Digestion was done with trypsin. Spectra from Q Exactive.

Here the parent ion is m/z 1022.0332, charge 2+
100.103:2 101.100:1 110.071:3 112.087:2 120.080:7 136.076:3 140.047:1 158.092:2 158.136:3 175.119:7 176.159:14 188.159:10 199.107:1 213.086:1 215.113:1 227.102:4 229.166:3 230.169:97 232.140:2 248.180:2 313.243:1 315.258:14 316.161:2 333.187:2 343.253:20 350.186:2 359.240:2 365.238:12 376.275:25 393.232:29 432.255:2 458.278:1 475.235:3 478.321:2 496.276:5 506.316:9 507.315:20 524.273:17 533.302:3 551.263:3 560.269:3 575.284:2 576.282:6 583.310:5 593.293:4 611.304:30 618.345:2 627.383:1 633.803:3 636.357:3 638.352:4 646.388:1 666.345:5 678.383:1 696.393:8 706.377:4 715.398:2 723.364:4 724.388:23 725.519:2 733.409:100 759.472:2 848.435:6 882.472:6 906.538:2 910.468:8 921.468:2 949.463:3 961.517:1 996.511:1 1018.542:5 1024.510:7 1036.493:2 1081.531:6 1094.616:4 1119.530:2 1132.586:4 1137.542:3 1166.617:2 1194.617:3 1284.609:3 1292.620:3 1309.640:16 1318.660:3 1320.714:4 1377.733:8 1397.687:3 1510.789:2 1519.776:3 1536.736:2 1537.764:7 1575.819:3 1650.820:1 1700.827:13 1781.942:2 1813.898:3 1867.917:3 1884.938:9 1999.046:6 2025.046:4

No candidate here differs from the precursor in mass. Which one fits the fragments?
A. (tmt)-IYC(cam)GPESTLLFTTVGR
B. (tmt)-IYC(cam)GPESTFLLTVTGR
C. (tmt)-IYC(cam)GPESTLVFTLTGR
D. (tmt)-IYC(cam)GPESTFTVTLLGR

(B)
Count the b and y ions that match: 18 for A, 23 for B, 16 for C and 17 for D.

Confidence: 90%
Fragment ions: y1 at 175.119 | y2 at 232.140 | y3 at 333.187 | y4 at 432.255 | y5 at 533.302 | y6 at 646.388 | y7 at 759.472 | y8 at 906.538 | y10 at 1094.616 | y12 at 1320.714 | y13 at 1377.733 | y14 at 1537.764 | y15 at 1700.827 | b1 at 343.253 | b2 at 506.316 | b3 at 666.345 | b4 at 723.364 | b6 at 949.463 | b7 at 1036.493 | b8 at 1137.542 | b9 at 1284.609 | b10 at 1397.687 | b11 at 1510.789 | y1-NH3 at 158.092 | y2-NH3 at 215.113 | y3-NH3 at 316.161 | b8-H2O at 1119.530 | a1 at 315.258 | a2 at 478.321 | a3 at 638.352 | a6 at 921.468 | imm. R-NH3 at 112.087 | imm. F at 120.080 | imm. Y at 136.076 | intact tag at 230.169
Probable co-eluting peptide: (tmt)-YMSLWNGLDPEMK(tmt) (2+, m/z 1021.53): y1 at 376.275 | y2 at 507.315 | b2 at 524.273 | b3 at 611.304 | y3 at 636.357 | b4 at 724.388 | y4 at 733.409 | y5 at 848.435 | b5 at 910.468 | y6 at 961.517 | y7 at 1018.542 | b6 at 1024.510 | b7 at 1081.531 | y8 at 1132.586 | b8 at 1194.617 | b9 at 1309.640 | y9 at 1318.660